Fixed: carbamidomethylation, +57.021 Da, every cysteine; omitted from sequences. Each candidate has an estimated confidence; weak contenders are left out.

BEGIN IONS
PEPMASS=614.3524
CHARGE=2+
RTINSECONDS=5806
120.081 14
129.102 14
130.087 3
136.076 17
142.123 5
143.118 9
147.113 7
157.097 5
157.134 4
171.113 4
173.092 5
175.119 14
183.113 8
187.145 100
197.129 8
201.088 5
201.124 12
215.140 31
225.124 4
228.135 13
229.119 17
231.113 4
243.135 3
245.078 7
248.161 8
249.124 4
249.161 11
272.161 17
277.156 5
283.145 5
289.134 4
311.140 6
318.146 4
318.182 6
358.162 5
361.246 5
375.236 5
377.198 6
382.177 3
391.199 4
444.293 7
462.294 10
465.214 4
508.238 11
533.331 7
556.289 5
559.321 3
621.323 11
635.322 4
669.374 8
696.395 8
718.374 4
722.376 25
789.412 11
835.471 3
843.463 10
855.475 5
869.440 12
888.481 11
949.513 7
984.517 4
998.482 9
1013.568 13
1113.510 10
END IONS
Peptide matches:
1. TIGIFYATLTK, probability 99%
Modified residues: none | Error: -0.7 ppm | Backbone bonds with an ion: 9 of 10 | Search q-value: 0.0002 | Source protein: Flavodoxin (HMPREF0397_0602, D5RBL7) | Protein positions: 11-21 | Protein's organism: Fusobacterium nucleatum | Observed mass: 1226.690 Da
Marked peaks:
  120.081 Imm-F
  129.102 y1-18
  130.087 y1-17
  136.076 Imm-Y
  143.118 internal IG-28
  147.113 y1
  171.113 internal IG
  173.092 internal AT
  187.145 a2
  197.129 b2-18
  215.140 b2
  248.161 y2
  272.161 b3
  283.145 internal FY-28
  311.140 internal FY
  318.182 internal GIF
  361.246 y3
  382.177 internal FYA
  462.294 y4
  533.331 y5
  696.395 y6
  843.463 y7
  1013.568 y9
Likely also present: IYNIYDVIGR, charge 2, m/z 613.33; its peaks: y1 175.119, b2 277.156, b3 391.199, y4 444.293, y5 559.321, y7 835.471, y8 949.513

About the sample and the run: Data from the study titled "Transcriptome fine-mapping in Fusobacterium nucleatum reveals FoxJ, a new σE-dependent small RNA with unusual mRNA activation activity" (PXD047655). Sample species: Fusobacterium nucleatum subsp. nucleatum ATCC 23726. Sample conditions: strain: ATCC 23726; material: cells; genome: NZ_CP028109.1. Proteolytic enzyme: trypsin. The peptide ions were fragmented by HCD; the mass spectrometer was Orbitrap Fusion.